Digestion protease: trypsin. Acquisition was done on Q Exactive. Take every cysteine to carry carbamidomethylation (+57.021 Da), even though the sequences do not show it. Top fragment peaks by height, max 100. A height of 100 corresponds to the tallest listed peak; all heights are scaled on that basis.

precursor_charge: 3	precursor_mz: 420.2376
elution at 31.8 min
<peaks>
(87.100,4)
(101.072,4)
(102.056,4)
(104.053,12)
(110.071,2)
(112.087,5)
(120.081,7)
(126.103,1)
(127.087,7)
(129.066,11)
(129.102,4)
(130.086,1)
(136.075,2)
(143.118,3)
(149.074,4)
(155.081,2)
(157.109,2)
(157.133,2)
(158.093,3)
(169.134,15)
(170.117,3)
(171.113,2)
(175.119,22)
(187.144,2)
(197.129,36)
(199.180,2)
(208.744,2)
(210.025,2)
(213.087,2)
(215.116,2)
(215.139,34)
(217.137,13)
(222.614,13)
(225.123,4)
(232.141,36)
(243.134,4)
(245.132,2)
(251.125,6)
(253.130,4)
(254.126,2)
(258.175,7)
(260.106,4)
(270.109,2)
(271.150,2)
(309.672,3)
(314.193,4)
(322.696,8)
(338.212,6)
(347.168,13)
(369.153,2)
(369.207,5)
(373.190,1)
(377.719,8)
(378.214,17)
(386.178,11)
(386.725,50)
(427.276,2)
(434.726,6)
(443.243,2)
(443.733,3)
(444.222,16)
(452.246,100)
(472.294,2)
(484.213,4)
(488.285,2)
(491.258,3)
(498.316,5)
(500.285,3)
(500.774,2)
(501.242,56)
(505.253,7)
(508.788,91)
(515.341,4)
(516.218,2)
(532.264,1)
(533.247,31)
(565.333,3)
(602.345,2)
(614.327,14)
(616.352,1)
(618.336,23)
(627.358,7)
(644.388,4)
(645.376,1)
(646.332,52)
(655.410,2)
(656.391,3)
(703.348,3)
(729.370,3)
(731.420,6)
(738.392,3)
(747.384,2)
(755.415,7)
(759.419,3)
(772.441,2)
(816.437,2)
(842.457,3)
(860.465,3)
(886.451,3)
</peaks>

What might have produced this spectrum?
EILMQEAIRR - very high, 99%

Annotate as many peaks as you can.
  101.072 Q immonium
  102.056 a1
  104.053 M immonium
  112.087 R-NH3 immonium
  157.109 y1-H2O
  158.093 y1-NH3
  175.119 y1
  215.139 a2
  217.137 LM-CO internal
  225.123 b2-H2O
  243.134 b2
  245.132 LM internal
  258.175 y4++
  260.106 MQ internal
  314.193 y2-NH3
  322.696 y5++
  373.190 LMQ internal
  377.719 y6-H2O++
  378.214 y6-NH3++
  386.725 y6++
  427.276 y3-NH3
  443.243 y7-H2O++
  443.733 y7-NH3++
  452.246 y7++
  498.316 y4-NH3
  508.788 y8++
  515.341 y4
  565.333 y9++
  627.358 y5-NH3
  644.388 y5
  755.415 y6-NH3
  772.441 y6
  886.451 y7-NH3

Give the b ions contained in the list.
b2.

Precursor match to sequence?
Expected m/z 420.2361; deviation +3.7 ppm.

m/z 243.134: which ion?
The peak at m/z 243.134 comes from b2, that is, the first 2 residues (EI), charge 1+.